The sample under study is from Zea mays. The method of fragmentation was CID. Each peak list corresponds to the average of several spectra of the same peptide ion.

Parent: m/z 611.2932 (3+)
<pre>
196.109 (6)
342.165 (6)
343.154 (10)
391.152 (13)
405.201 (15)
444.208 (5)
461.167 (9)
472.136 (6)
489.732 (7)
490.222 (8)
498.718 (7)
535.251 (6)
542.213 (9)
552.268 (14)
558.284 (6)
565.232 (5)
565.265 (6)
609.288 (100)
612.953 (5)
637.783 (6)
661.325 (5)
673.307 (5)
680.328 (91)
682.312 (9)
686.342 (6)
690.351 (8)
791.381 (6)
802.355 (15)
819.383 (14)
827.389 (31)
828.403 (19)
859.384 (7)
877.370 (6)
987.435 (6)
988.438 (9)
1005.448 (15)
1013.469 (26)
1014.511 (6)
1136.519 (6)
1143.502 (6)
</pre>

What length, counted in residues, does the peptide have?
It contains 15 residues.

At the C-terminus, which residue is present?
Arginine (R)

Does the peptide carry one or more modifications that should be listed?
No reportable modification.

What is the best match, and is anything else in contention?
SLLDNFEWFAGFTER (confidence 99%)

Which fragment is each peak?
y3 405.201; y4 552.268; y5 609.288; y6 680.328; y7 827.389; y8 1013.469; b7 819.383; b8 1005.448; y8-17(2+) 498.718; b6-17 673.307; b7-17 802.355; b8-18 987.435; b8-17 988.438; a7 791.381; internal LDN 343.154; internal NFE 391.152; internal LDNF 490.222; y7 13C 828.403